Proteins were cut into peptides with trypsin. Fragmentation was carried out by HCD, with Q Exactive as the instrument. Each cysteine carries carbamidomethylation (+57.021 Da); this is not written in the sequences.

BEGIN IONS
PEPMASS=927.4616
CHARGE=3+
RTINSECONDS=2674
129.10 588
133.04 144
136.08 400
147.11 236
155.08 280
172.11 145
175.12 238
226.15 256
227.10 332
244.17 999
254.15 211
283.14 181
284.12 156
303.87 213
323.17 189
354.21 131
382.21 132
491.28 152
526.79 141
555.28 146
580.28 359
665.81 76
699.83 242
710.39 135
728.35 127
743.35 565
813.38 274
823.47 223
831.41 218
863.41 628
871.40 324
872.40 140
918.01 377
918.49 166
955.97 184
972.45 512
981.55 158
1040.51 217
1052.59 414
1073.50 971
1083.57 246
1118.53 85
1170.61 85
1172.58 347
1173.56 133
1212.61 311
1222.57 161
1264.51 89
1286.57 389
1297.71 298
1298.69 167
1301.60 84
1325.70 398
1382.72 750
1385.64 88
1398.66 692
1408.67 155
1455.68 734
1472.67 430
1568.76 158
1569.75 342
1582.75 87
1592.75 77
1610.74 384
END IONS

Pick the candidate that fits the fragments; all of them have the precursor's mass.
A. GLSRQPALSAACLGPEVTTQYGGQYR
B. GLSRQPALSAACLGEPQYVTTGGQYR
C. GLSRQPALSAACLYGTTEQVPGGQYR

Choice A (GLSRQPALSAACLGPEVTTQYGGQYR). Matching the b and y ions to the spectrum gives 22 for A, 17 for B and 13 for C.

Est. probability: 99%
Explained peaks:
- y1, 175.12
- y5, 580.28
- y6, 743.35
- y7, 871.40
- y8, 972.45
- y9, 1073.50
- y10, 1172.58
- y11, 1301.60
- y12, 1398.66
- y12^2+, 699.83
- y13, 1455.68
- y13^2+, 728.35
- y14, 1568.76
- b7, 710.39
- b8, 823.47
- b10, 981.55
- b10^2+, 491.28
- b11, 1052.59
- b11^2+, 526.79
- b12, 1212.61
- b13, 1325.70
- b14, 1382.72
- a13, 1297.71
- internal GP, 155.08
- internal PE, 227.10
- internal GPE, 284.12
- immonium C(cam), 133.04
- immonium Y, 136.08